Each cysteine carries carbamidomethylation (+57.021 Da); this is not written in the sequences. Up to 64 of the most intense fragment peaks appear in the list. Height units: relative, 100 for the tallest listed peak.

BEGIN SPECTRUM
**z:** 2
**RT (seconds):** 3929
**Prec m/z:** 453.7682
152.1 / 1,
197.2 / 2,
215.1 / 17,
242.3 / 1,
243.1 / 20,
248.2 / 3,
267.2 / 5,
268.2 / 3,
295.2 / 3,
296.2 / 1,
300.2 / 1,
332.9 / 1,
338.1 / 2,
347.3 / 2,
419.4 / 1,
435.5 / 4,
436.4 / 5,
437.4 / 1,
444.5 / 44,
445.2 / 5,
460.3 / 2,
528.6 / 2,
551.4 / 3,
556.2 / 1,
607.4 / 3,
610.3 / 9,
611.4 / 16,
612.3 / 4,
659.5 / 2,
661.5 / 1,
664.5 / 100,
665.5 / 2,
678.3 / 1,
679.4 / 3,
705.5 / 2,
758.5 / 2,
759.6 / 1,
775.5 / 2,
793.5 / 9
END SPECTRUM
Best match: LQ[Deamidated]GFLVTK
Assignment confidence: 99%
Formula: C43H71N9O12
Precursor mass error: -0.4 ppm
Intensity explained: 70%
Cleavages seen: 6 of 7
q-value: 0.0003
Annotated peaks: [(215.1, "a2"), (243.1, "b2"), (248.2, "y2"), (347.3, "y3"), (444.5, "precursor-H2O++"), (460.3, "y4"), (607.4, "y5"), (664.5, "y6"), (665.5, "y6 M+1"), (793.5, "y7")]

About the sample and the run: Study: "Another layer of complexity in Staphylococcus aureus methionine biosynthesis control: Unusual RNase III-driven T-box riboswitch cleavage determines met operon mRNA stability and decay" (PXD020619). This sample is of Staphylococcus aureus subsp. aureus str. Newman origin. The study examines how a T-box riboswitch and RNase III/RNase J-mediated RNA decay control the methionine biosynthesis operon metICFE-mdh in Staphylococcus aureus. For proteomics, bacteria grown in chemically defined medium without methionine were given methionine and sampled over time, both for label-free protein quantification and for protein half-life determination by a SILAC-style heavy/light arginine and lysine medium switch. Experimental condition: strain: Newman; material: cells; medium: chemically defined medium without methionine; treatment: methionine addition after methionine deprivation; dose: 10 mM methionine; time: 240 min after methionine addition; method: Orbitrap Elite, label-free. Protein digestion was performed with trypsin. For these spectra the fragmentation method was CID. Fragment masses are of low resolution, good to about 0.5 m/z.